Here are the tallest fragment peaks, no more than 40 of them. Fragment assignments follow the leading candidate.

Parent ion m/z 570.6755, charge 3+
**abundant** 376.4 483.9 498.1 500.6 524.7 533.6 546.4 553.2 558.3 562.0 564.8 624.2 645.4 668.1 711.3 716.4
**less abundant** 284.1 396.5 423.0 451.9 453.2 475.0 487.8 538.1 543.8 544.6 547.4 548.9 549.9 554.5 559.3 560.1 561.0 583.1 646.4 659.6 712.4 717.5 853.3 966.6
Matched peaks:
  376.4 y1
  546.4 y2
  645.4 y3
  716.4 y4
  451.9 y5 2+
  500.6 y6 2+
  543.8 y7 2+
  624.2 b4
  711.3 b5
  498.1 b7 2+
  533.6 b8 2+
  583.1 b9 2+
  668.1 b10 2+
  564.8 parent-H2O 3+
  547.4 y2 isotope
  646.4 y3 isotope
  717.5 y4 isotope
Candidate sequences:
1) (tmt)-GLSHSPWAVK(ac)K(tmt) (confident)
Modifications: a TMT 6/10/11-plex tag on the N-terminus, acetylation on K10 and a TMT 6/10/11-plex tag on K11; Molecular formula: C74[13C]8H130N18[15N]2O19; Share of listed intensity explained: 68%; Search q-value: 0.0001; Protein: Lymphokine-activated killer T-cell-originated protein kinase (PBK, Q96KB5); Location: 55-65; Organism: Homo sapiens; Observed mass: 1709.005 Da

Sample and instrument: The biological source of the sample is Homo sapiens. Recorded for this sample: material: cells; health: high grade serous ovarian cancer; extract: acetyl-lysine peptide enrichment (acetylome); multiplexed conditions: cell line pairs (platinum-sensitive and resistant), carboplatin 8 h, 24 h or vehicle, plus bridge channel. Digestion of the proteins employed trypsin. Fragment spectra were generated by CID and measured on Orbitrap Fusion. Expect fragment mass errors of up to 0.5 m/z.